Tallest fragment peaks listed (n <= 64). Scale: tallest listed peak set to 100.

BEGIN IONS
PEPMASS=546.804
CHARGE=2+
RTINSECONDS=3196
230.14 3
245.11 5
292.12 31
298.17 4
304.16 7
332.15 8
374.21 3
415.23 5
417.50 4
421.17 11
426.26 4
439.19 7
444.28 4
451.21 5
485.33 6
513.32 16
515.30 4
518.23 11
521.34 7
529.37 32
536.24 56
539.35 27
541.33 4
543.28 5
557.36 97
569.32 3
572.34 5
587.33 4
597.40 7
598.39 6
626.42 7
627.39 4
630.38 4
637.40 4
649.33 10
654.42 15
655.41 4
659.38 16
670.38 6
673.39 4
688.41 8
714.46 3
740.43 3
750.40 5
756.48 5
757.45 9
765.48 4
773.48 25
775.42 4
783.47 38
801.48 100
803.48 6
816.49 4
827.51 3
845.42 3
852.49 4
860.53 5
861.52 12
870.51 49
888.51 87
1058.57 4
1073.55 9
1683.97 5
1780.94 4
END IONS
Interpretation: KTLTLPFSW
ID confidence: near certain, 99%
Molecular formula: C54H81N11O13 | Matched intensity: 71% | Taxon: Homo sapiens | Residues the ladder does not order: K1-T4
Ions assigned:
292.12: y2
332.15: int. PFS
426.26: b4-H2O
439.19: y3
444.28: b4
518.23: y4-H2O
529.37: a5
536.24: y4
539.35: b5-H2O
557.36: b5
626.42: a6
637.40: b6-NH3
649.33: y5
654.42: b6
773.48: a7
783.47: b7-H2O
801.48: b7
870.51: b8-H2O
888.51: b8

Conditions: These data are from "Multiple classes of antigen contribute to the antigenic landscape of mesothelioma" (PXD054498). The sample was obtained from Homo sapiens. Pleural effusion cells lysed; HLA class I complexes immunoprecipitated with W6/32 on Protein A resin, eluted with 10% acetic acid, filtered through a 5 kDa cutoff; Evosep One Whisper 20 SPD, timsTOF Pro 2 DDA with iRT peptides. The sample: material: pleural effusion cells; clinical group: epithelioid malignant pleural mesothelioma; extract: HLA class I peptides (W6/32 immunoprecipitation). Digestion protocol: none (no protease). For these measurements the instrument was Bruker Daltonics timsTOF series.